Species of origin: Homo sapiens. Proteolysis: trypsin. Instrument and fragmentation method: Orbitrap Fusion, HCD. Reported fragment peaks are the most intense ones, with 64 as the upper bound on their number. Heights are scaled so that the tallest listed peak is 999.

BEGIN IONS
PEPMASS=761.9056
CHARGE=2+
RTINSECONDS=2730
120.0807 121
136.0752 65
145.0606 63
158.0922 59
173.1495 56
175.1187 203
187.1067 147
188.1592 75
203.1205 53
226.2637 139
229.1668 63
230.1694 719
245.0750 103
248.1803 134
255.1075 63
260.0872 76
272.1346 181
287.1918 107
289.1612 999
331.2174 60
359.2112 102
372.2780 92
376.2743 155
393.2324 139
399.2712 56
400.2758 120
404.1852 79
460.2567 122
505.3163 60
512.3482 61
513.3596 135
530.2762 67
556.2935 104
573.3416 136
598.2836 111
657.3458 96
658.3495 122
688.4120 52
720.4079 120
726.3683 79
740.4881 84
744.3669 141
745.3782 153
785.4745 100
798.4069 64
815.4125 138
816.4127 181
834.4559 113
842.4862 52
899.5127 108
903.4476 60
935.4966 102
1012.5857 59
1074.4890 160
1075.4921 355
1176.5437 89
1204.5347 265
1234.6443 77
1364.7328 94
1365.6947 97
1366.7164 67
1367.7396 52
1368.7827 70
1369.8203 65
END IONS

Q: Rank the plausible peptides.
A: [TMT6plex]-ETLFNTLAN[Deamidated]NR
Posterior probability: 99%

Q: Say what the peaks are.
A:
F immonium: 120.0807
y1-NH3: 158.0922
y1: 175.1187
tag ion: 230.1694
y2-NH3: 272.1346
y2: 289.1612
a1: 331.2174
b1: 359.2112
y3: 404.1852
b2: 460.2567
b3: 573.3416
b4: 720.4079
b5: 834.4559
b6: 935.4966
b9: 1234.6443

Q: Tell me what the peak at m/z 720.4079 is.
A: The peak at m/z 720.4079 is the ion b4, which here means the first 4 residues (ETLF), charge 1+.

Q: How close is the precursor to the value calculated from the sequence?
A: Calc. m/z 761.9068, error -1.6 ppm.

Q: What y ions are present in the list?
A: y1, y2 and y3.

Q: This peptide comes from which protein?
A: Nuclear pore complex protein Nup214 (NUP214, P35658), residues 855 to 865.